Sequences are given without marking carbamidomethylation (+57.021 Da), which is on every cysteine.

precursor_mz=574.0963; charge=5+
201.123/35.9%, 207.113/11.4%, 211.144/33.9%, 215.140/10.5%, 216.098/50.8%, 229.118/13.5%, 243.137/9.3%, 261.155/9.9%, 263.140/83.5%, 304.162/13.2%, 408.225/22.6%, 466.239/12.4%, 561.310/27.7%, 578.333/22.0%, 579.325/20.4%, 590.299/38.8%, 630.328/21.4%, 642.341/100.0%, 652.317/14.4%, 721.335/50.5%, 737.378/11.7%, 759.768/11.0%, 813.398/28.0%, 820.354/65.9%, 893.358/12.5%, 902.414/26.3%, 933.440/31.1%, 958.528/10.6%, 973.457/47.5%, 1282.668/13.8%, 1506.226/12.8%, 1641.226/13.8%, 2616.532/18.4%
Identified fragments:
mz,ion
642.34,y(6)
721.34,b(6)
973.46,y(9)
561.31,b(5)
902.41,y(8)
408.23,y(4)
1282.67,y(12)
466.24,internal INTH
Assignment: KLDFGCVWINTHIPLVAEMPHGGFK (90%)
Chemical formula: C133H200N34O33S2
Calculated monoisotopic mass: 2865.4458 Da
Error: -0.3 ppm
Matched intensity: 33%
Cleavages seen: 7 of 24
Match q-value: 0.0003
From protein: Gamma-aminobutyraldehyde dehydrogenase (prr2, A0ABY3Z2F9)
Location: 432-456

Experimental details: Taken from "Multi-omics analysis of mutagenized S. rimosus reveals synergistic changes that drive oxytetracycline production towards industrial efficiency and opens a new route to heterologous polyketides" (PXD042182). Sample species: Streptomyces rimosus subsp. rimosus. Experimental condition: material: cells. Digest: trypsin. Acquisition instrument: Q Exactive HF. Charge deconvolution was applied to those fragments whose charge was readable.